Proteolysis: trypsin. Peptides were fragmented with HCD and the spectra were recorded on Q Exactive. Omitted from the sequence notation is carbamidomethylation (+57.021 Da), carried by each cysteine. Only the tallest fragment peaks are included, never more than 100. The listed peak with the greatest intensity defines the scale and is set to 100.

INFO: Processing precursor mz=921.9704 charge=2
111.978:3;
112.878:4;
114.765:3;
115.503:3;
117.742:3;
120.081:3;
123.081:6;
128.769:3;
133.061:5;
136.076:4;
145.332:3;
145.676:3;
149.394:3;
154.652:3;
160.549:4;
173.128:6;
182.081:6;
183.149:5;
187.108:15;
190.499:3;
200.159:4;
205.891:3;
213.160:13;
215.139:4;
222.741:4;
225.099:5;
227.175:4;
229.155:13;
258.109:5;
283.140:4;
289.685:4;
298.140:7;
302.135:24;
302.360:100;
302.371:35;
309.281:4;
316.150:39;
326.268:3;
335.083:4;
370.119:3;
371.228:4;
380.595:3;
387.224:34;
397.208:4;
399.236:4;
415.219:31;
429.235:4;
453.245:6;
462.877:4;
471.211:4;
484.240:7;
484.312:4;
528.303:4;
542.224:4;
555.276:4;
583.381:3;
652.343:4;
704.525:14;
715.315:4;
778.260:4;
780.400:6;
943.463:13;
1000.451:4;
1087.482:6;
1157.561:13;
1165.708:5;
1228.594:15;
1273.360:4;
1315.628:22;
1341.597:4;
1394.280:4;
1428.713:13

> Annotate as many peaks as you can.
136.076: immonium Y | 173.128: a2+ | 229.155: y2+ | 298.140: b3-H2O+ | 302.135: int SDV | 316.150: b3+ | 371.228: int VLSA | 387.224: a4+ | 397.208: b4-H2O+ | 415.219: b4+ | 453.245: y4+ | 528.303: b5+ | 652.343: y6+ | 780.400: y7+ | 943.463: y8+ | 1157.561: y10+ | 1228.594: y11+ | 1315.628: y12+ | 1428.713: y13+

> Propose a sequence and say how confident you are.
LSDVLSADVYQQAHSPL (confidence 99%)

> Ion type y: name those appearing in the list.
y2, y4, y6, y7, y8, y10, y11, y12 and y13.

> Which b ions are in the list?
b3, b4 and b5.